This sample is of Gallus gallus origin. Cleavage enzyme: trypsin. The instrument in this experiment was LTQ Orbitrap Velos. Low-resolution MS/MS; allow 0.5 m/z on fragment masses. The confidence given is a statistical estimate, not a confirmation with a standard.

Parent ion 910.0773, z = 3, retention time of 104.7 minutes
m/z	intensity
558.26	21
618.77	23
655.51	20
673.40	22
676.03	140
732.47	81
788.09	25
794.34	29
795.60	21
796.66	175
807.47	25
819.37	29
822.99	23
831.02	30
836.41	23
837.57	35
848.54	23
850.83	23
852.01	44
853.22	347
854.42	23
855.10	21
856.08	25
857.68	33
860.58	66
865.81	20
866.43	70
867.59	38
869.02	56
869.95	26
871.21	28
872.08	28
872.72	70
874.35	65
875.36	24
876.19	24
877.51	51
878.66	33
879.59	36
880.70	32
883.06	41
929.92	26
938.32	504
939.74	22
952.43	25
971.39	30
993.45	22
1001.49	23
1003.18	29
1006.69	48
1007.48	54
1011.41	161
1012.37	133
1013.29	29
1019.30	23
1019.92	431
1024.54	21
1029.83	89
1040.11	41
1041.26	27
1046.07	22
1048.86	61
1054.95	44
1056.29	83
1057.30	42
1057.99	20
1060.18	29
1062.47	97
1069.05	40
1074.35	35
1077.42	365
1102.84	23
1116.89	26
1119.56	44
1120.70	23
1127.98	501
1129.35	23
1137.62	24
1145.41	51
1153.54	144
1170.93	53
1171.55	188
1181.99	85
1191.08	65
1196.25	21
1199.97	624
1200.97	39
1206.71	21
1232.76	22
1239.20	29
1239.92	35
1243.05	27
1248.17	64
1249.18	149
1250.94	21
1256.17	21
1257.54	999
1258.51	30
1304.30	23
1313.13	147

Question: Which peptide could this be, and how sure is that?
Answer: NTDGSTDYGILQINSRWWC[Carbamidomethyl]NDGR, confident

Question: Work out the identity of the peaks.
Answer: 676.03: y(10)++; 732.47: y(11)++; 796.66: y(12)++; 853.22: y(13)++; 938.32: y(15)++; 993.45: y(7); 1019.92: y(16)++; 1024.54: b(10); 1077.42: y(17)++; 1127.98: y(18)++; 1137.62: b(11); 1199.97: y(20)++; 1249.18: b(21)++; 1257.54: y(21)++